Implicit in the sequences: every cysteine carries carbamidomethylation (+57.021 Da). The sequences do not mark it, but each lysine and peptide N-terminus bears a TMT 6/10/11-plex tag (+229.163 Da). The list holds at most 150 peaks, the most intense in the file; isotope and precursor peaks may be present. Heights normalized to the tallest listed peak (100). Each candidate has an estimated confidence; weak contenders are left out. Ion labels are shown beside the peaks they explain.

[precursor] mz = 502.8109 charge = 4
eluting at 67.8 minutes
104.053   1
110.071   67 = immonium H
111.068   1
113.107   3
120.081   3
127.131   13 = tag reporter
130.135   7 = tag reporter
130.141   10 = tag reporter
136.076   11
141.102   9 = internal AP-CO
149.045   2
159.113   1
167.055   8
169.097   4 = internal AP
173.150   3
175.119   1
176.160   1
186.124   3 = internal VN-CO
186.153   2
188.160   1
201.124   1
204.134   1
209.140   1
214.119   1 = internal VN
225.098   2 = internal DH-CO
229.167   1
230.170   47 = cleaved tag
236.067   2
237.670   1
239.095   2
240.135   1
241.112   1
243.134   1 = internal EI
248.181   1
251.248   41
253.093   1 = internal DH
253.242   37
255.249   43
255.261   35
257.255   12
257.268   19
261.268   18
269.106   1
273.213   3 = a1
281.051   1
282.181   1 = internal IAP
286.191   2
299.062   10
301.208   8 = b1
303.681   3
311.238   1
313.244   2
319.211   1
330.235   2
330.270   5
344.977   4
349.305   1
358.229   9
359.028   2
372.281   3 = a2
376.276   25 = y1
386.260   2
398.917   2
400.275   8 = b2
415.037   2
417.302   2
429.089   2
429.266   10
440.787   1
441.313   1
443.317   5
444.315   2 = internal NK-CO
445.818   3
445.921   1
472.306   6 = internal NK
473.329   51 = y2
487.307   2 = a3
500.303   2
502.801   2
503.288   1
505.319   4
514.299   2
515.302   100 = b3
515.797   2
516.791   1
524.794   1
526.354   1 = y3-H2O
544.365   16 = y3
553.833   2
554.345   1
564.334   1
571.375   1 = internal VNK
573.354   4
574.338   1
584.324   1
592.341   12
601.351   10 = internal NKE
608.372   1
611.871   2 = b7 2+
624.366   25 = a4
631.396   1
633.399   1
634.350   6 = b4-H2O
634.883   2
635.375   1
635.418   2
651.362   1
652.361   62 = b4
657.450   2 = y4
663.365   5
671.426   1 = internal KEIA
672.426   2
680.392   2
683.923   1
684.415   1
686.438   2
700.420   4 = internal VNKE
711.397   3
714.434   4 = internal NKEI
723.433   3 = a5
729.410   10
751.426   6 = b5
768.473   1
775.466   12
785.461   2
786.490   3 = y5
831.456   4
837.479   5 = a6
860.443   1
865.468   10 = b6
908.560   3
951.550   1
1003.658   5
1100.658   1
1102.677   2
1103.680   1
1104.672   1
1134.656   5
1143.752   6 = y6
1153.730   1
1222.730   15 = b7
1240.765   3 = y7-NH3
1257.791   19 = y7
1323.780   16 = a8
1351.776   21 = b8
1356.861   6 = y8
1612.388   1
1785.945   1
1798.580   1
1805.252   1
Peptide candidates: {"AVDHVNKEIAPK": "very high"}
Molecular formula: C82[13C]12H157N20[15N]3O24
Theoretical neutral mass: 2007.2085 Da
Cleavages seen: 11 of 11
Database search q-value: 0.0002
Protein match: Beta-enolase (A0A3Q2D3J9)
Residues the ladder does not order: none

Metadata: Sample source (organism): Cyprinodon variegatus. Cleaved with trypsin. Acquired on LTQ Orbitrap Elite.